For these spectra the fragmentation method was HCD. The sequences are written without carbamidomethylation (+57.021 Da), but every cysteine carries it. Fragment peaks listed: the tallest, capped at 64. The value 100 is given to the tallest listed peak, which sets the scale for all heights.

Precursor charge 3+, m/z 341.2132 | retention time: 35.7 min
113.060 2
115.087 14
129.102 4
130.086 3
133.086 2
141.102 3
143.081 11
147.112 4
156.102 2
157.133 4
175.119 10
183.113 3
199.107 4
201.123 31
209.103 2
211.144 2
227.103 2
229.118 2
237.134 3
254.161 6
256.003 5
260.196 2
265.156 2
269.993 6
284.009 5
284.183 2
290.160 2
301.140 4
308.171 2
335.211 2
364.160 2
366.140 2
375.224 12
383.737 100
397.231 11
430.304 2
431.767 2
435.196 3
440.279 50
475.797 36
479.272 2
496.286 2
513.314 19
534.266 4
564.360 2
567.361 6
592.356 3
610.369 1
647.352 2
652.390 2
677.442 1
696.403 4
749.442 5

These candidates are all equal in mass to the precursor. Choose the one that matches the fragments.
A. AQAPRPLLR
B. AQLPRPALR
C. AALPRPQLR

It's C: AALPRPQLR.

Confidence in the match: firm
Annotated peaks: y1 at 175.12, y4 at 513.31, y5^2+ at 335.21, y6^2+ at 383.74, y7^2+ at 440.28, y8^2+ at 475.80, b2 at 143.08, y4-NH3 at 496.29, y5-NH3 at 652.39, y6-NH3 at 749.44, y6-NH3^2+ at 375.22, y7-NH3^2+ at 431.77, a2 at 115.09, internal LP at 211.14, internal PR at 254.16, internal PRPQ at 479.27, internal PRPQL at 592.36